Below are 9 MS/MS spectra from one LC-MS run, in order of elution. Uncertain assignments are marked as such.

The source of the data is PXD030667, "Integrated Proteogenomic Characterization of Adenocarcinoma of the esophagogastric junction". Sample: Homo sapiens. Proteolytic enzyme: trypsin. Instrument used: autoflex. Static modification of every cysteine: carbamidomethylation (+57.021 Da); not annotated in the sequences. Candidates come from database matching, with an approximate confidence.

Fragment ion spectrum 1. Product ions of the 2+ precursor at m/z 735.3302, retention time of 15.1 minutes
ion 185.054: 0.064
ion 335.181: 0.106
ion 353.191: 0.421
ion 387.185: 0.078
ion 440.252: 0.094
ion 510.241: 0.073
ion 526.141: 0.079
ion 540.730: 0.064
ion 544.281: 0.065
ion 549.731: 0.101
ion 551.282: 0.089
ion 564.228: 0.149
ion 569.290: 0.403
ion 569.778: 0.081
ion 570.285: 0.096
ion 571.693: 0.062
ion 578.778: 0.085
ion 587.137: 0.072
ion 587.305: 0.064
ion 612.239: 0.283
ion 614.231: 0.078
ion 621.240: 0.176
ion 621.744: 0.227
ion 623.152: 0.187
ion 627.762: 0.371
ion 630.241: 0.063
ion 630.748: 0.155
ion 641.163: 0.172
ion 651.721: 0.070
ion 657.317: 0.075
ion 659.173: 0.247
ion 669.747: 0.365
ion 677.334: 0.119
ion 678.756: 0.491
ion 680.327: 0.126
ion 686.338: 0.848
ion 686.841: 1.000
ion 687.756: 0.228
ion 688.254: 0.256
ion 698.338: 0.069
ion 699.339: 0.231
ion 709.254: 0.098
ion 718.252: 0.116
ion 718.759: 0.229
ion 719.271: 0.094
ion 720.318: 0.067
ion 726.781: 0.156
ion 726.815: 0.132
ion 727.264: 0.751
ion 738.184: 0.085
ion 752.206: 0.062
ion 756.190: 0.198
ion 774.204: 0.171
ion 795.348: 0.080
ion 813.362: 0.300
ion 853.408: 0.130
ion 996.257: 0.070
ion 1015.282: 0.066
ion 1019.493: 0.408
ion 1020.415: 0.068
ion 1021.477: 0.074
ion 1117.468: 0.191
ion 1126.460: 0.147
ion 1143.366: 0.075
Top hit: none found

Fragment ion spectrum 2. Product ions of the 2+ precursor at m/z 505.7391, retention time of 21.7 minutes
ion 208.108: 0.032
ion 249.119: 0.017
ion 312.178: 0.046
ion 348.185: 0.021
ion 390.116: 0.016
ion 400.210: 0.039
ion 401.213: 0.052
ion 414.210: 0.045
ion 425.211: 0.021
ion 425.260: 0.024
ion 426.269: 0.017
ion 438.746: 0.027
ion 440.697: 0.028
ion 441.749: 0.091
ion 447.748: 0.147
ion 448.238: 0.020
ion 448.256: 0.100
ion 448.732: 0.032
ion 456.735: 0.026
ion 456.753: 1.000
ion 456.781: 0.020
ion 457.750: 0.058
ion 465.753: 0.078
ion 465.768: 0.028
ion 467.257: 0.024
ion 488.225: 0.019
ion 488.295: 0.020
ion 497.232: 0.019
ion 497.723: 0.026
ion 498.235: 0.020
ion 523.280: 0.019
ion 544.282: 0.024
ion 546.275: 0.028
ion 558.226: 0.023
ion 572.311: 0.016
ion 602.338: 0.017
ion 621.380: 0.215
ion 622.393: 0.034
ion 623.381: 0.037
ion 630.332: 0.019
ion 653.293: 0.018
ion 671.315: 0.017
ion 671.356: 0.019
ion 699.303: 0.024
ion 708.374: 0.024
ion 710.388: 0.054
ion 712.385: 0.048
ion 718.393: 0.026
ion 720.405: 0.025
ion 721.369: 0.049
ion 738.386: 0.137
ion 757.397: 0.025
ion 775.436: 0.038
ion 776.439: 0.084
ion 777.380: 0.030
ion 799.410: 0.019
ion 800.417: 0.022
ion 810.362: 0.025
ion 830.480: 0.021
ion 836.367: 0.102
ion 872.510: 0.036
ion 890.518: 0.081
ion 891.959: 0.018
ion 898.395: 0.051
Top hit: not identified

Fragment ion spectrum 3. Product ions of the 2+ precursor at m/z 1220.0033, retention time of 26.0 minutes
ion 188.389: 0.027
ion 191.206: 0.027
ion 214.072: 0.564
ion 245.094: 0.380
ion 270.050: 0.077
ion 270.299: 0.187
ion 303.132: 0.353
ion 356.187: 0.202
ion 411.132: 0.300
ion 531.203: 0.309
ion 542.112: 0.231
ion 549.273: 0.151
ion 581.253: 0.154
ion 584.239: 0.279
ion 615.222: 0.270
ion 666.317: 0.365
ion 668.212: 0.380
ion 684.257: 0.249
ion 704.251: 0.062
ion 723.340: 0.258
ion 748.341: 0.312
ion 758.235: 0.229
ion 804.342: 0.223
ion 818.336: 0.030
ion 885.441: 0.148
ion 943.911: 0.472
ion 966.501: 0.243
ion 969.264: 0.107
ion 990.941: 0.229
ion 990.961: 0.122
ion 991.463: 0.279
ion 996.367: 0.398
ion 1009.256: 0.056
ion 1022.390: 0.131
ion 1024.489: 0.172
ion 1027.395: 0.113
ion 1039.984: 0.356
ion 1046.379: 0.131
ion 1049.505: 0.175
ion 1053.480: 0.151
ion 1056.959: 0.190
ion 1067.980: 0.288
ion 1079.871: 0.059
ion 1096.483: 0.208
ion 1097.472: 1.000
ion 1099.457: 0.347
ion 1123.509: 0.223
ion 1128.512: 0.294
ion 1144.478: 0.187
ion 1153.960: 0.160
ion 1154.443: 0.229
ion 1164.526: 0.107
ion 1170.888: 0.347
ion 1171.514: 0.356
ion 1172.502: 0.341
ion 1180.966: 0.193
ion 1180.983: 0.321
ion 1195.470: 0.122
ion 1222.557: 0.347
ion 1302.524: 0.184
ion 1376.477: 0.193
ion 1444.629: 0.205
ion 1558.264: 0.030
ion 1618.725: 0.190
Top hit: no reliable match

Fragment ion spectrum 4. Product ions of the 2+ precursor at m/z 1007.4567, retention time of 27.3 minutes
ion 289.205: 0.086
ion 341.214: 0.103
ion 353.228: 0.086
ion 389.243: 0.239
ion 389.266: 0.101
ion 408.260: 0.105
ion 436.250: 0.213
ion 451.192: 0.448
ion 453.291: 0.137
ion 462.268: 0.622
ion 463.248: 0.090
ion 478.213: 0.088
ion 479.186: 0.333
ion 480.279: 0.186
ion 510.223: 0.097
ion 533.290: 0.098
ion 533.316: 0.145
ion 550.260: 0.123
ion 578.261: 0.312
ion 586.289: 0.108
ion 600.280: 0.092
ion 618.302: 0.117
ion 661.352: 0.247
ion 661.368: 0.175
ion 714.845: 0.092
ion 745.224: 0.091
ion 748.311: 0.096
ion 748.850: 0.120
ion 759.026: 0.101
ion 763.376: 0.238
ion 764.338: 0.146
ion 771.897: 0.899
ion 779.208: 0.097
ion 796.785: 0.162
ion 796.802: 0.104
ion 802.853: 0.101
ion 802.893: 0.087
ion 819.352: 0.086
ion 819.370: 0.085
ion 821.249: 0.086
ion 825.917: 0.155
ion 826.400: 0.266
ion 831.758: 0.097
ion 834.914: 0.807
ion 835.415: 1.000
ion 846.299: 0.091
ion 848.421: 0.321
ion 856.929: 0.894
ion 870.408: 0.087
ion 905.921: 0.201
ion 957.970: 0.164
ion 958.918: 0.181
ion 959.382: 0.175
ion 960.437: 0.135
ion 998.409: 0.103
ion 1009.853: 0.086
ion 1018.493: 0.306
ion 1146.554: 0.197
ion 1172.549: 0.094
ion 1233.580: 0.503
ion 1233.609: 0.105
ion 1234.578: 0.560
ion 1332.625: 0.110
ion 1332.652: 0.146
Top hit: unassigned

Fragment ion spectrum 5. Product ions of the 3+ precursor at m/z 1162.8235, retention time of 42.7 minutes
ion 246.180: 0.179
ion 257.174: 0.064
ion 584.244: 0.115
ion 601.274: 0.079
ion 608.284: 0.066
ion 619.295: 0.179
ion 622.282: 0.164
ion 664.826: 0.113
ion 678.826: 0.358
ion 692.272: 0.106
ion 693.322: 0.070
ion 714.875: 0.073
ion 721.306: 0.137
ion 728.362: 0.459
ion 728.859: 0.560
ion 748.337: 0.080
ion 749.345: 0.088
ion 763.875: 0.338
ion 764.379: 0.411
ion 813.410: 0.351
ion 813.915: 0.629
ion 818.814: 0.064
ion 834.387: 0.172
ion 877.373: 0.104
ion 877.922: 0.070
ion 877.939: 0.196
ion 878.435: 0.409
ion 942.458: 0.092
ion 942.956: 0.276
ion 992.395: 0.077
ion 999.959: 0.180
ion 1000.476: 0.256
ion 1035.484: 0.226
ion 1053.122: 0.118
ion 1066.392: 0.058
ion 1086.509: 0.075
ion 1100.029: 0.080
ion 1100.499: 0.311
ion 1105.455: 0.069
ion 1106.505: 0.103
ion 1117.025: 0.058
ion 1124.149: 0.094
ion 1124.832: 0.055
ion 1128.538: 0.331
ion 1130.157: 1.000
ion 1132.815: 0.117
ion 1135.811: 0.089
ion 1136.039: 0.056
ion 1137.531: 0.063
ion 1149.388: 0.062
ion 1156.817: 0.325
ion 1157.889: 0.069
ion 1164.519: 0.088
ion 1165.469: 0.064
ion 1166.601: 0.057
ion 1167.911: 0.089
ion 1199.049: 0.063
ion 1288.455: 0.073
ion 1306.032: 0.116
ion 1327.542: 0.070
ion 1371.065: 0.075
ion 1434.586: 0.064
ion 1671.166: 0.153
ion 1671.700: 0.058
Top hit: no confident match

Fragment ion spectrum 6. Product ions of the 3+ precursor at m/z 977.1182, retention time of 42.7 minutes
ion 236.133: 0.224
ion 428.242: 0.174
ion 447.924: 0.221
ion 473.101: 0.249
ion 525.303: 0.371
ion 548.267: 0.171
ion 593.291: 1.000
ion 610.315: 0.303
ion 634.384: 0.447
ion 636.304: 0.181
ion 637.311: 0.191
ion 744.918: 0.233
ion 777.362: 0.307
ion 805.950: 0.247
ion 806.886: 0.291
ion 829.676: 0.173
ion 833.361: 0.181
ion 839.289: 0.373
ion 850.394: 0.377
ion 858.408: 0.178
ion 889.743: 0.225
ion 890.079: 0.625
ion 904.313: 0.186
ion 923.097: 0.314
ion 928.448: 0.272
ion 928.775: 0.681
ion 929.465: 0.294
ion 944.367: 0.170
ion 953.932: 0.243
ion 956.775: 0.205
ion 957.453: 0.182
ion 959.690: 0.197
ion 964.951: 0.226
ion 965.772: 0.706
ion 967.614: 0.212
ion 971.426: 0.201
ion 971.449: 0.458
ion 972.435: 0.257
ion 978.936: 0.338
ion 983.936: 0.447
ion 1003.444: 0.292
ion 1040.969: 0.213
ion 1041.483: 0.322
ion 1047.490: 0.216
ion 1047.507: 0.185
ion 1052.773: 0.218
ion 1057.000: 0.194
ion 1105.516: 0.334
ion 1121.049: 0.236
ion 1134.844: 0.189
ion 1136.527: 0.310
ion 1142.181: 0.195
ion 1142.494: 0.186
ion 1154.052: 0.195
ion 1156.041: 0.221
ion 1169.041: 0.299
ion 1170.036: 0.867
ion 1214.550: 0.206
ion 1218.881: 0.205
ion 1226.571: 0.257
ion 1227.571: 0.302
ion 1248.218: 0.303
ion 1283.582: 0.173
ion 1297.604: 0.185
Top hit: not identified

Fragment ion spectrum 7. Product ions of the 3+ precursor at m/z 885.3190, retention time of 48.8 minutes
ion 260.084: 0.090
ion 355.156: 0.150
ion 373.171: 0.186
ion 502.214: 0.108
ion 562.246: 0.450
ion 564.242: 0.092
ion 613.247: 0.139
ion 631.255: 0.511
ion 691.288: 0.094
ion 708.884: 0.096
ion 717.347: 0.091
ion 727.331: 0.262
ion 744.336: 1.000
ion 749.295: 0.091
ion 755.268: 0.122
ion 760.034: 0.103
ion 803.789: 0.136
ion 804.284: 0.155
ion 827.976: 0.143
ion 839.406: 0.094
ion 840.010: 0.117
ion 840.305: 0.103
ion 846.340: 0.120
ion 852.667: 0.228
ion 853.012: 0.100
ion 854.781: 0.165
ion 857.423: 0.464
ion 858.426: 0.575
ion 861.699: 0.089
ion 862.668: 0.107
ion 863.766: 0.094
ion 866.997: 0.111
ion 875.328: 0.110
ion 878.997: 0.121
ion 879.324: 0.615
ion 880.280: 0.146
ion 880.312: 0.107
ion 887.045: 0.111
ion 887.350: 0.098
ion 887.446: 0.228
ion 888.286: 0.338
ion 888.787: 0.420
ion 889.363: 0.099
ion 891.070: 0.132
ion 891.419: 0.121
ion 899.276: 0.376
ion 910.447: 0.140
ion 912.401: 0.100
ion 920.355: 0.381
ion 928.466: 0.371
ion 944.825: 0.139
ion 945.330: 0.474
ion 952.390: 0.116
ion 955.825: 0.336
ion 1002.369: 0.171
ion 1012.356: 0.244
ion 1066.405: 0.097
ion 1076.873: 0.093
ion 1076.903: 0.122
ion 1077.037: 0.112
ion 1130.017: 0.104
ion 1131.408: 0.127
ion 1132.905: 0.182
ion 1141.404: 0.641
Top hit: no reliable match

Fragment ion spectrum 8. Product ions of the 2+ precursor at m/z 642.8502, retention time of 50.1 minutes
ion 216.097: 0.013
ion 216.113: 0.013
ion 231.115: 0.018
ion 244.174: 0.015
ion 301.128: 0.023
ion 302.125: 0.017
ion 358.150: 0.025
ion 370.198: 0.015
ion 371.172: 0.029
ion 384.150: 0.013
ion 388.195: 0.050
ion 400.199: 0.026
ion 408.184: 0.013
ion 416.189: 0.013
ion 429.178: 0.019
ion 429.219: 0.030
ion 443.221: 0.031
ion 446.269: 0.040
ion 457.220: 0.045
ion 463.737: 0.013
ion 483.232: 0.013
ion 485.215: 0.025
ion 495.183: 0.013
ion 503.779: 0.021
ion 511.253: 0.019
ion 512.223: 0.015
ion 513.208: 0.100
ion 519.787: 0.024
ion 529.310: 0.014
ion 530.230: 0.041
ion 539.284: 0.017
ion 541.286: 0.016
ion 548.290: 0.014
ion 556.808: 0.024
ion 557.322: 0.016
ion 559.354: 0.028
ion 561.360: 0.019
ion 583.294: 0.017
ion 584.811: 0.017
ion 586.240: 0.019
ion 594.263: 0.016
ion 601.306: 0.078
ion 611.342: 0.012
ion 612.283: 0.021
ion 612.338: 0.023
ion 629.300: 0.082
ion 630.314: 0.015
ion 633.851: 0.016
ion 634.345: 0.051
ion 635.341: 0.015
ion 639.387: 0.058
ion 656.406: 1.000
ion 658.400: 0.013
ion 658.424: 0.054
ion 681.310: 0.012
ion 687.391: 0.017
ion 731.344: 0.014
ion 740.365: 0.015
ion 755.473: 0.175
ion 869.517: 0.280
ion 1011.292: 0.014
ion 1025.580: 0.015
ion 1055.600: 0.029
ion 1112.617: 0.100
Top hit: TAGWNVPIGTLR 0.90
Chemical formula: C58H93N17O16; Order taken from the database: T1-A2, G9-R12
Assignments: 301.128 = internal WN | 358.150 = internal GWN | 388.195 = a4 | 416.189 = b4 | 446.269 = y4 | 457.220 = internal GWNV | 512.223 = b5-H2O | 513.208 = b5-NH3 | 519.787 = y9-NH3++ | 530.230 = b5 | 548.290 = y10-NH3++ | 556.808 = y10++ | 559.354 = y5 | 601.306 = a6 | 612.283 = b6-NH3 | 629.300 = b6 | 633.851 = prec-H2O++ | 634.345 = prec-NH3++ | 639.387 = y6-NH3 | 656.406 = y6 | 755.473 = y7 | 869.517 = y8 | 1055.600 = y9 | 1112.617 = y10

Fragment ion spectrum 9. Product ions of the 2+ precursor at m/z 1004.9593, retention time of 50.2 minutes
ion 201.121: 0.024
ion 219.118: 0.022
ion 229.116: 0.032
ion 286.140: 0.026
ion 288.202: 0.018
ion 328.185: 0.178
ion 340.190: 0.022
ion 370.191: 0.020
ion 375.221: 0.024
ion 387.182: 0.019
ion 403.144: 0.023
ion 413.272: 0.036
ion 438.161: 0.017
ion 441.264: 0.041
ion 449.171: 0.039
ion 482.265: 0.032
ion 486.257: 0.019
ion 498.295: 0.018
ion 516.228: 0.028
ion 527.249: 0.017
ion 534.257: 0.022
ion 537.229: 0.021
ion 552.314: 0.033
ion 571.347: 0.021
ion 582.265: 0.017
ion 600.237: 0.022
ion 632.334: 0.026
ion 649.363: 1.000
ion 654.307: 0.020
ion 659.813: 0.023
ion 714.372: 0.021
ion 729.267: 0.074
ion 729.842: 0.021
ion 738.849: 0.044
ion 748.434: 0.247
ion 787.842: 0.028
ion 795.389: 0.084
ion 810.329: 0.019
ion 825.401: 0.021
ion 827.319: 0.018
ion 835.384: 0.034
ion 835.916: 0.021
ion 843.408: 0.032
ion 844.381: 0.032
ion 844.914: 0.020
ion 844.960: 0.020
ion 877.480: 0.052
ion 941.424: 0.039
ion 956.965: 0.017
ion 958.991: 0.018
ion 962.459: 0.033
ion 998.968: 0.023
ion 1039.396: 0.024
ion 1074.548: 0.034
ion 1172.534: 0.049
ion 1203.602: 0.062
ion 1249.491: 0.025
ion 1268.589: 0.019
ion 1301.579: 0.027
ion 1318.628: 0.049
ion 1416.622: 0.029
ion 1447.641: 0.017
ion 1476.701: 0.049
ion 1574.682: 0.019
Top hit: M(ox)VSDINNAWGCLEQVEK 0.60
Assignments: 219.118 = a2 | 375.221 = y3 | 449.171 = b4 | 486.257 = y4-NH3 | 632.334 = y5 | 962.459 = y8 | 1447.641 = y12